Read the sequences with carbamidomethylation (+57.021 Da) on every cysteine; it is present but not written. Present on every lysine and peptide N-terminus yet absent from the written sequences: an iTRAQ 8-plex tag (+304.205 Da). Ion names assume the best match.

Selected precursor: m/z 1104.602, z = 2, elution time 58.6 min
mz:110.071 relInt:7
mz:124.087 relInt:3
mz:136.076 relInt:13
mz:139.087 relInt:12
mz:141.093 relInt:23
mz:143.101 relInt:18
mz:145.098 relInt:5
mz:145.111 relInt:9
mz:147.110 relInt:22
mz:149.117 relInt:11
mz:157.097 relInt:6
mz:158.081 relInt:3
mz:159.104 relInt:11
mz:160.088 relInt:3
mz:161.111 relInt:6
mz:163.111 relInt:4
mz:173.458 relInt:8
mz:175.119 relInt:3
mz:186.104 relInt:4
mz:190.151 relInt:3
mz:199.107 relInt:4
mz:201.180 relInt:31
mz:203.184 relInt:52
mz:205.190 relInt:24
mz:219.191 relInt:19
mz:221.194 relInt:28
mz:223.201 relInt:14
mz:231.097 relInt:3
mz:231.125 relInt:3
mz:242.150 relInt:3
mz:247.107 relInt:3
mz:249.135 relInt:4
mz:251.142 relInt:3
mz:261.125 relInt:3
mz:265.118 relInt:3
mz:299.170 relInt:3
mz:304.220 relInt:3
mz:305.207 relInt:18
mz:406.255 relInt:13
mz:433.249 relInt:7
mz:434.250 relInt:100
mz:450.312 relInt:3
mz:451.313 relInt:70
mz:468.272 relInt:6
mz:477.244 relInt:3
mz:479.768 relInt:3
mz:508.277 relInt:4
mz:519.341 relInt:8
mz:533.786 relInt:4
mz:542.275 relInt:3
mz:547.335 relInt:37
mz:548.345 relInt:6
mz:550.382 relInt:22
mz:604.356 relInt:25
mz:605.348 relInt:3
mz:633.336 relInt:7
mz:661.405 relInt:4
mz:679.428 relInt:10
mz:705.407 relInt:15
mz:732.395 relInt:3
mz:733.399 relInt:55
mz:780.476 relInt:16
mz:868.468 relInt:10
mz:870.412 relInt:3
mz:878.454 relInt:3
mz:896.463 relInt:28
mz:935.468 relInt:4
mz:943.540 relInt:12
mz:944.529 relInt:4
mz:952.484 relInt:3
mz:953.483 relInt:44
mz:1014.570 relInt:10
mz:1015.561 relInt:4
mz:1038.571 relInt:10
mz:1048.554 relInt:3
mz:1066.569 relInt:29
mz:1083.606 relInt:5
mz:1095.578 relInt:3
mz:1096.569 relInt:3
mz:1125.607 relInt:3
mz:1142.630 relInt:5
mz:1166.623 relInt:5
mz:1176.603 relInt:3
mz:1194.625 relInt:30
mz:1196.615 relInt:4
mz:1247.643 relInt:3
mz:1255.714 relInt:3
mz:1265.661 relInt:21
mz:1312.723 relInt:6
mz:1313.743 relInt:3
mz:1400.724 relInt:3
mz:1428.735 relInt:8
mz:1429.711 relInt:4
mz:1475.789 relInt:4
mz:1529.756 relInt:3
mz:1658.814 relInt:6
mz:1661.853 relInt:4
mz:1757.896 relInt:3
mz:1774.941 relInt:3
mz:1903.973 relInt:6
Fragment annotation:
| m/z | ion |
|---|---|
| 451.313 | y1 |
| 550.382 | y2 |
| 679.428 | y3 |
| 780.476 | y4 |
| 943.540 | y5 |
| 1014.570 | y6 |
| 1142.630 | y7 |
| 1255.714 | y8 |
| 1312.723 | y9 |
| 1475.789 | y10 |
| 1661.853 | y12 |
| 1774.941 | y13 |
| 434.250 | b1 |
| 547.335 | b2 |
| 604.356 | b3 |
| 733.399 | b4 |
| 896.463 | b5 |
| 953.483 | b6 |
| 1066.569 | b7 |
| 1194.625 | b8 |
| 1265.661 | b9 |
| 1428.735 | b10 |
| 1529.756 | b11 |
| 1658.814 | b12 |
| 1757.896 | b13 |
| 661.405 | y3-H2O |
| 1125.607 | y7-NH3 |
| 878.454 | b5-H2O |
| 935.468 | b6-H2O |
| 1048.554 | b7-H2O |
| 1176.603 | b8-H2O |
| 1247.643 | b9-H2O |
| 406.255 | a1 |
| 519.341 | a2 |
| 705.407 | a4 |
| 868.468 | a5 |
| 1038.571 | a7 |
| 1166.623 | a8 |
| 1400.724 | a10 |
| 1095.578 | precursor-H2O++ |
| 231.097 | int(TE) |
| 242.150 | int(LQ) |
| 247.107 | int(YT-H2O) |
| 265.118 | int(YT) |
| 299.170 | int(GLQ) |
| 136.076 | Imm-Y |
What it could be:
1) ELGEYGLQAYTEVK 0.99
Bonds covered: 13 of 13
Precursor neutral mass: 2207.189 Da

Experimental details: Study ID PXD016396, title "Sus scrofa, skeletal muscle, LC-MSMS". Source organism: Sus scrofa domesticus. Experimental condition: run type: fraction series; strain: Duroc x Landrace x Large White crossbred; material: longissimus dorsi skeletal muscle; multiplexed diets: control (1.31% lysine), lysine deficiency (0.83% lysine), lysine rescue, pooled reference; fraction: 12. The proteins underwent trypsin digestion. Spectra were recorded on Orbitrap Fusion using HCD fragmentation.